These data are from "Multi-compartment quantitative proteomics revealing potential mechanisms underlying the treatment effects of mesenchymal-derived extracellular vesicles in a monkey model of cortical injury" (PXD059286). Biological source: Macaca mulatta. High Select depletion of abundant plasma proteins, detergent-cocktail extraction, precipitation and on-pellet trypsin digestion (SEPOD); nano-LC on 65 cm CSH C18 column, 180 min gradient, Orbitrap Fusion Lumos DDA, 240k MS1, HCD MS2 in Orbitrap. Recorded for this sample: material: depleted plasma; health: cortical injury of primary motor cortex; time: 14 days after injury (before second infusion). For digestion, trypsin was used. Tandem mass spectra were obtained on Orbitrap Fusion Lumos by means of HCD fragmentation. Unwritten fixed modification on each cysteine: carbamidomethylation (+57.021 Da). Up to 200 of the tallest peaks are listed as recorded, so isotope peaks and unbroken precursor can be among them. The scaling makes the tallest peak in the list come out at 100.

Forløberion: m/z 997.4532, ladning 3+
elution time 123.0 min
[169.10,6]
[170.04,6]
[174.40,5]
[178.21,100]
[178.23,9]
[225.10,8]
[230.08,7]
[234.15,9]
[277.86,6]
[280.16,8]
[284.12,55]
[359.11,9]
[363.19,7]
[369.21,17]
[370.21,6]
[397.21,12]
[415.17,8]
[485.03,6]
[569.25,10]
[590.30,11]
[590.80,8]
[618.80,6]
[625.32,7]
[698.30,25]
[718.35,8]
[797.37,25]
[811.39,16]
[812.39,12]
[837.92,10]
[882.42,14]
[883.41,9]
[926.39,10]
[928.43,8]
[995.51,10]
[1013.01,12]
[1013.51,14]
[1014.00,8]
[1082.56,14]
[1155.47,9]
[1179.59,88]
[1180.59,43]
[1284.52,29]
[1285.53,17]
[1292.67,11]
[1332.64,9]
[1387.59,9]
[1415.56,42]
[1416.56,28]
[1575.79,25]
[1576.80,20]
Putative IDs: {"SHCLAEVENDEMPADLPSLAADYVESK": "high"}
Mods: only the fixed ones; Chemical formula: C126H196N32O48S2; Error: +1.9 ppm; Matched intensity: 72%; Cleavages seen: 17 of 26; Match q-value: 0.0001; Neutral mass: 2989.338 Da; Order not shown by the fragments: S1-H2, C3-A5, N9-D10, P13-D15, A21-D22, Y23-V24, S26-K27
Peak annotations: 169.10 int. PA; 225.10 b2; 230.08 int. ND; 234.15 y2; 284.12 int. PAD; 363.19 y3; 369.21 int. PSLA; 370.21 int. PSLA iso1; 397.21 int. PADL; 415.17 int. MPAD; 569.25 b5; 590.30 y11^2+; 625.32 y5; 698.30 b6; 797.37 b7; 811.39 y7; 812.39 y7 iso1; 882.42 y8; 883.41 y8 iso1; 926.39 b8; 995.51 y9; 1082.56 y10; 1155.47 b10; 1179.59 y11; 1180.59 y11 iso1; 1284.52 b11; 1285.53 b11 iso1; 1292.67 y12; 1415.56 b12; 1416.56 b12 iso1; 1575.79 y15; 1576.80 y15 iso1